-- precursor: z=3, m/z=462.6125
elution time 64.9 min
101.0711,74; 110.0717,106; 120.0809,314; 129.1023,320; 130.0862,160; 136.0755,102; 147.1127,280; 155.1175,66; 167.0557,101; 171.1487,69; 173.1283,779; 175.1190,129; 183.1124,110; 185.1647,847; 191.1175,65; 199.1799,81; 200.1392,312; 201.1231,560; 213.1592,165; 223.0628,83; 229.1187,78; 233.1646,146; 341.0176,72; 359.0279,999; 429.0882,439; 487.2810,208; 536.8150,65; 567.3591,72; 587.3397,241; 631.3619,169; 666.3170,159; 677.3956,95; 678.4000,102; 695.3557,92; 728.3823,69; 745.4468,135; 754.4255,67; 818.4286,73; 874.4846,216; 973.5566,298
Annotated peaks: y1 at 147.1127; y6 at 745.4468; y7 at 874.4846; y8 at 973.5566; y8^2 at 487.2810; y9^2 at 536.8150; y10^2 at 587.3397; b2 at 213.1592; y1-H2O at 129.1023; y1-NH3 at 130.0862; a2 at 185.1647
Interpretation: LVTVVEEKELVK (99%)
Formula: C63H112N14O20
Mass error: -1.5 ppm
Bond coverage: 6 of 11
Residues whose order the peaks leave open: L1-V2, E7-V11

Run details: The biological source of the sample is Mus musculus. Experimental condition: strain: E14 embryonic stem cells; material: nuclear extract; genotype: endogenous N-terminal FLAG-HA-tagged Kat6b; treatment: FLAG affinity purification, bait KAT6B; extract: anti-FLAG pull-down eluate, in-gel trypsin digest. The sample was digested using trypsin. Mass spectrometer Orbitrap Fusion Lumos, fragmentation HCD.